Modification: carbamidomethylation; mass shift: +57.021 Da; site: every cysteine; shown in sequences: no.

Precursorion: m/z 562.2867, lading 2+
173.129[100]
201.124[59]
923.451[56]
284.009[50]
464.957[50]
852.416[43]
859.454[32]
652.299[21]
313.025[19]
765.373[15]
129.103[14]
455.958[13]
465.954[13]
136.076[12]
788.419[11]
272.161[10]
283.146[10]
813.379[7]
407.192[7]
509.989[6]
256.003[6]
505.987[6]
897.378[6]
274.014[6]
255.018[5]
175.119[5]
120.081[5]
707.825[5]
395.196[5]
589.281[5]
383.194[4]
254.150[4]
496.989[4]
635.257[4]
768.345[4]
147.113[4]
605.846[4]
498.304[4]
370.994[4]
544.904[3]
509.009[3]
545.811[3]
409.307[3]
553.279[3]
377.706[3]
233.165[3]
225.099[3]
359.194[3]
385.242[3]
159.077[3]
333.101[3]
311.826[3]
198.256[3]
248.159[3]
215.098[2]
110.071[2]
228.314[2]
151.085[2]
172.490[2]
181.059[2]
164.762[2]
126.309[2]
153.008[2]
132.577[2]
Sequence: SIASLQEM(ox)TK, 99%
Molecular formula: C46H82N12O18S; Precursor error: -0.2 ppm; Explained intensity: 56%; Bond coverage: 7 of 9; Organism: Homo sapiens; Precursor neutral mass: 1122.559 Da
Interpreted peaks:
mz,ion
173.129,a2
201.124,b2
923.451,y8
852.416,y7
859.454,y8-CH4SO
652.299,y5
765.373,y6
129.103,y1-H2O
788.419,y7-CH4SO
272.161,b3
395.196,y3
383.194,y6++
254.150,b3-H2O
147.113,y1
553.279,parent-H2O++
359.194,b4
385.242,internal IASL
159.077,internal AS
248.159,y2

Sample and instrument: Organism of origin: Homo sapiens. Digestion: trypsin. The data were collected using HCD fragmentation.